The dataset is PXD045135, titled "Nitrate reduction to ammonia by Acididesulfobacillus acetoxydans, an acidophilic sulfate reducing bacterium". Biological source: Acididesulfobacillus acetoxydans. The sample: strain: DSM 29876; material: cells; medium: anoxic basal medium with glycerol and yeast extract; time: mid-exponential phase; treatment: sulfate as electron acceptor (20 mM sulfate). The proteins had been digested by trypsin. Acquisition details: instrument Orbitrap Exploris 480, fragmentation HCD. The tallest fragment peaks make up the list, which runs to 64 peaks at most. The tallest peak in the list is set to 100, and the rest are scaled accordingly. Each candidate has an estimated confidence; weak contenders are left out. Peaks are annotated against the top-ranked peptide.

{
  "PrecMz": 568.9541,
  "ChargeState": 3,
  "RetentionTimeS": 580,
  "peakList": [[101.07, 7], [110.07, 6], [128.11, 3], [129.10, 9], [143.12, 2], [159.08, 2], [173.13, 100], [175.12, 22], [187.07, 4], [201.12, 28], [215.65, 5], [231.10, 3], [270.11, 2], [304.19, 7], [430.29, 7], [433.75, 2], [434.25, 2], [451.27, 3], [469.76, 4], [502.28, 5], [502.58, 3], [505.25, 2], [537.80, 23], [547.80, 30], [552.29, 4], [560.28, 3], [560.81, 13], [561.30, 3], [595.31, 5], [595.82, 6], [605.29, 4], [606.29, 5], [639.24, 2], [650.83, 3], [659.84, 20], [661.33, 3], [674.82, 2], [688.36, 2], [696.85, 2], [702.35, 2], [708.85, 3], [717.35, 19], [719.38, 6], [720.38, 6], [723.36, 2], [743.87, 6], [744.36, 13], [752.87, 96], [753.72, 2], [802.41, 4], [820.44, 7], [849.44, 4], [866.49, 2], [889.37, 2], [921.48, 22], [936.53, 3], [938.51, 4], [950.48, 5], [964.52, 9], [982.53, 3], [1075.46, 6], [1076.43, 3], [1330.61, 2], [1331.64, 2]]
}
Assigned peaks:
ion	m/z
y1	175.12
y3	430.29
y3^2+	215.65
y7	866.49
y7^2+	433.75
y8^2+	502.28
y9^2+	537.80
y10^2+	595.31
y11^2+	659.84
y12^2+	717.35
y13^2+	752.87
y14^2+	802.41
b2	201.12
y11-H2O^2+	650.83
y12-NH3^2+	708.85
y13-H2O^2+	743.87
y13-NH3^2+	744.36
a2	173.13
internal-AD-CO	159.08
internal-AD	187.07
imm. H	110.07
y7^2+ isotope	434.25
y10^2+ isotope	595.82
Putative peptide: TVADEDAHHLADVRR, 99%
Molecular formula: C70H113N25O25
Calculated mass: 1703.8339 Da
Bond coverage: 10 of 14
From protein: glycerol-3-phosphate dehydrogenase (DEACI_1301, A0A8S0W2E3)
Taxon: Acididesulfobacillus acetoxydans
Residues the ladder does not order: H9-D12, V13-R14
Likely co-fragmented peptide: TVTTERLYR (2+), giving y3 451.27, b6 688.36, y7 938.51, b8 964.52